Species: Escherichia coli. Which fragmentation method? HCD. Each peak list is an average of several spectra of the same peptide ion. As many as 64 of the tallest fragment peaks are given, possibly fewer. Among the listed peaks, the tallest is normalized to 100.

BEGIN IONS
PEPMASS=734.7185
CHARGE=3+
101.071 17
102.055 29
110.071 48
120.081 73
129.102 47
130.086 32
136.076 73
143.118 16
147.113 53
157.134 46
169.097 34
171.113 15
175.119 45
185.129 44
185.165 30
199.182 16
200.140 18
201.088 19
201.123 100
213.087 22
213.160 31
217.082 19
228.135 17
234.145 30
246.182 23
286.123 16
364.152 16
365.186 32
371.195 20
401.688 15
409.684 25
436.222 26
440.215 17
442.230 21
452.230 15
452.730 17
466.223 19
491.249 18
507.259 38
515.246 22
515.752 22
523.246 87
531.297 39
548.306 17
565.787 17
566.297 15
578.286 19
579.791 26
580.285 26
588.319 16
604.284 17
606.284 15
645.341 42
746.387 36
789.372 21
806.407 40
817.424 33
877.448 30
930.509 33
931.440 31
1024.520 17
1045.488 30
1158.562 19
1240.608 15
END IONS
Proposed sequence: ALM[+15.9949]HHPDIN[+0.9840]LILATGGPGMVK
Certainty: very strong, 99%
Lower-ranked matches: none close
PTMs: oxidation on M3 and deamidation on N9; Chemical formula: C97H160N26O28S2; Calculated mass: 2201.1337 Da; Bonds covered: 13 of 20
Matched peaks: y1 147.113, y2 246.182, y5 531.297, y6 588.319, y7 645.341, y8 746.387, y9 817.424, y10 930.509, b2 185.129, b5 606.284, b7²⁺ 409.684, b8 931.440, b8²⁺ 466.223, b10²⁺ 580.285, y1-H2O 129.102, y1-NH3 130.086, y8-NH3²⁺ 365.186, a2 157.134, a5 578.286, internal PGM 286.123, H immonium 110.071